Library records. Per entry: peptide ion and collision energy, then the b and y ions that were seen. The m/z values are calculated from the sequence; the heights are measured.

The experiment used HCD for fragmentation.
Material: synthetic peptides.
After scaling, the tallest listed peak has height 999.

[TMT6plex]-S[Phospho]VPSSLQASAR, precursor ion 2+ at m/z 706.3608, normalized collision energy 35
175.12 370 y1+
246.16 30 y2+
333.19 50 y3+
397.17 410 b1+
404.23 60 y4+
458.75 50 y9++
496.24 50 b2+
532.28 70 y5+
645.37 70 y6+
732.40 60 y7+
767.35 30 b5+
819.43 60 y8+
880.44 30 b6+
916.48 999 y9+
1008.50 40 b7+
1015.55 260 y10+
1079.53 30 b8+
1237.60 20 b10+

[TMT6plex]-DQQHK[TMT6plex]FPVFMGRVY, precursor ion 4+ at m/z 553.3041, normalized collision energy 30
182.08 20 y1+
345.20 100 b1+
365.88 879 b5+++
369.69 250 b4++
386.69 20 y6++
414.90 999 b6+++
447.26 120 b7+++
473.26 50 b2+
480.28 440 b8+++
484.75 150 y8++
494.27 110 y4+
529.30 130 b9+++
537.30 20 y11+++
548.32 260 b5++
558.29 40 y9++
572.98 20 b10+++
601.31 170 b3+
621.85 390 b6++
625.31 160 y5+
719.91 60 b8++
736.92 120 y10++
772.38 480 y6+
805.45 70 y11++
871.45 100 y7+
968.50 390 y8+
1115.57 60 y9+

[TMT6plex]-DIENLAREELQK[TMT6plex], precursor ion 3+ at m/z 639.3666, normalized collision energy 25
345.20 480 b1+
376.28 490 y1+
458.28 210 b2+
504.33 460 y2+
521.30 300 b7++
551.82 100 y7++
585.82 340 b8++
587.32 589 b3+
617.42 679 y3+
650.34 839 b9++
665.39 999 y9++
701.37 440 b4+
706.88 170 b10++
746.46 260 y4+
770.91 290 b11++
786.45 759 y11++
814.45 230 b5+
875.50 360 y5+
885.49 320 b6+

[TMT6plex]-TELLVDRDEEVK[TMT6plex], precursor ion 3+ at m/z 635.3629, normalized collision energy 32
238.18 10 y2++
331.22 100 b1+
376.28 410 y1+
460.26 210 b2+
475.34 370 y2+
502.78 999 y6++
528.82 180 b7++
560.30 50 y7++
573.34 230 b3+
586.33 340 b8++
604.39 280 y3+
609.83 60 y8++
650.85 230 b9++
666.37 80 y9++
686.43 320 b4+
715.37 220 b10++
722.91 190 y10++
733.43 160 y4+
764.91 60 b11++
785.50 140 b5+
787.44 100 y11++
848.46 130 y5+
900.52 240 b6+

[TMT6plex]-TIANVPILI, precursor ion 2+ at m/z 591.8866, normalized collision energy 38
132.10 20 y1+
245.19 200 y2+
331.22 50 b1+
444.30 90 b2+
455.32 40 y4+
515.34 130 b3+
629.38 939 b4+
728.45 999 b5+
825.50 50 b6+
938.59 170 b7+

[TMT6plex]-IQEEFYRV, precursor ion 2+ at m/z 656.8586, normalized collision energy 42
274.19 80 y2+
343.25 559 b1+
437.25 70 y3+
471.31 350 b2+
584.32 190 y4+
600.36 500 b3+
713.36 130 y5+
729.40 999 b4+
842.40 80 y6+
876.47 430 b5+
970.46 190 y7+